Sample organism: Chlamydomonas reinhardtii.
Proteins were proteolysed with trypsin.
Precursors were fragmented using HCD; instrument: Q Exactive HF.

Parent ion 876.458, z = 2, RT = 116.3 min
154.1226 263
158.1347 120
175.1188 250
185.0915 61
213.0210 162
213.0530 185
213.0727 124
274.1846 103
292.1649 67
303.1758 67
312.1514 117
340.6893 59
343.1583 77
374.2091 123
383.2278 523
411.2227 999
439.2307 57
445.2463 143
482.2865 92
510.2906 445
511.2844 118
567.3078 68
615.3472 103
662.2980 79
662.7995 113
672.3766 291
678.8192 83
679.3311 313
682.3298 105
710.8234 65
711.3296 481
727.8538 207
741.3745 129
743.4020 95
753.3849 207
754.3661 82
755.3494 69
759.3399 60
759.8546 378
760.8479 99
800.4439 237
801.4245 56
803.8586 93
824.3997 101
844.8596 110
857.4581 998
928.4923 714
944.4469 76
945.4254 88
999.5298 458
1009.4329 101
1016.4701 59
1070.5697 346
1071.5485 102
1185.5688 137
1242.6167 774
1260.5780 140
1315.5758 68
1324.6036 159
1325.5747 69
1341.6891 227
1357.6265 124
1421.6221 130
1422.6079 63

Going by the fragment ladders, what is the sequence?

Precursor record: m/z 876.458 | charge 2+ | neutral mass 1750.901 Da.

Beginning at water plus a proton (19.018), read the y ions from the C-terminus:
y1 175.1188: +156.1010 = R
y2 303.1758: +128.0570 = Q
y3 374.2091: +71.0333 = A
y4 445.2463: +71.0372 = A
y6 615.3472: +170.1009 = maybe A + V, or G + L/I; order not shown
y7 672.3766: +57.0294 = G
y8 743.4020: +71.0254 = A
y(n) 857.4581: +114.0561 = a mass that would fit N, or G + G
y(n) 928.4923: +71.0342 = A
y(n) 999.5298: +71.0375 = A
y(n) 1070.5697: +71.0399 = A
y(n) 1242.6167: +172.0470 = maybe D + G; order not shown
y(n) 1341.6891: +99.0724 = V
From the last y ion up to MH+: 410.22 = a gap, left open

With a proton (1.007) as the starting point, the b ladder from the N-terminus reads:
b(n) 312.1514: +311.1441 = a gap, left open
b(n) 411.2227: +99.0713 = V
b(n) 510.2906: +99.0679 = V
b(n) 567.3078: +57.0172 = G
b(n) 682.3298: +115.0220 = D
b(n) 753.3849: +71.0551 = A

Result: [311.1441]VVGDAAA[114.0561]AG[170.1009]AAQR, incomplete where a mass is shown.

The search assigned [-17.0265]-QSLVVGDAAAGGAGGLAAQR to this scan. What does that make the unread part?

311.1441 Da is [-17.0265]-QSL, whose residues add up to 311.148.
114.0561 Da is GG, whose residues add up to 114.043.
170.1009 Da is GL, whose residues add up to 170.106.
The whole peptide comes to 1750.896 Da, against 1750.901 measured.

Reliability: 0.99
Annotated peaks:
175.1188 y1
303.1758 y2
374.2091 y3
445.2463 y4
615.3472 y6
672.3766 y7
743.4020 y8
800.4439 y9
857.4581 y10
928.4923 y11
999.5298 y12
1070.5697 y13
1242.6167 y15
1341.6891 y16
312.1514 b3
411.2227 b4
510.2906 b5
567.3078 b6
682.3298 b7
753.3849 b8
824.3997 b9
383.2278 a4
343.1583 int VGDA